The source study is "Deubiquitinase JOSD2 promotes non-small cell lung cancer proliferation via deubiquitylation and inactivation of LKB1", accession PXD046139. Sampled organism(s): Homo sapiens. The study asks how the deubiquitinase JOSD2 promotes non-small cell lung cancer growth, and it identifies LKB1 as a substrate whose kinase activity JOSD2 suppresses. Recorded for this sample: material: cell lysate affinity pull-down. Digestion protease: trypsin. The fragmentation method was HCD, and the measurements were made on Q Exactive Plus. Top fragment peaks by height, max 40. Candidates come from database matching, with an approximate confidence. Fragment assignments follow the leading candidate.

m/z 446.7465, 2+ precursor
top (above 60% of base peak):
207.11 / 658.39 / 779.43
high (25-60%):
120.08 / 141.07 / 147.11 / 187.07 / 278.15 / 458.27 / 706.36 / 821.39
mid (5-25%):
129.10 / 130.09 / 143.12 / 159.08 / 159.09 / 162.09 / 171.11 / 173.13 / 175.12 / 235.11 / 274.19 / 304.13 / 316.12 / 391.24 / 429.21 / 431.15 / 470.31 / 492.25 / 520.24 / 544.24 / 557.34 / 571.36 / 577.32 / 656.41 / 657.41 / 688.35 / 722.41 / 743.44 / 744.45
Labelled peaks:
175.12,y1 +R
274.19,y2 +V
458.27,y4 +SP
571.36,y5 +I
658.39,y6 +S
235.11,b2 +SF
304.13,b3-H2O
207.11,a2
120.08,Imm-F
Assignment: SFSISPVR
Estimated confidence: 0.99
Mods: none; Molecular formula: C40H65N11O12; Theoretical neutral mass: 891.4814 Da; Precursor error: -3.3 ppm; Explained intensity: 36%; Precursor neutral mass: 891.478 Da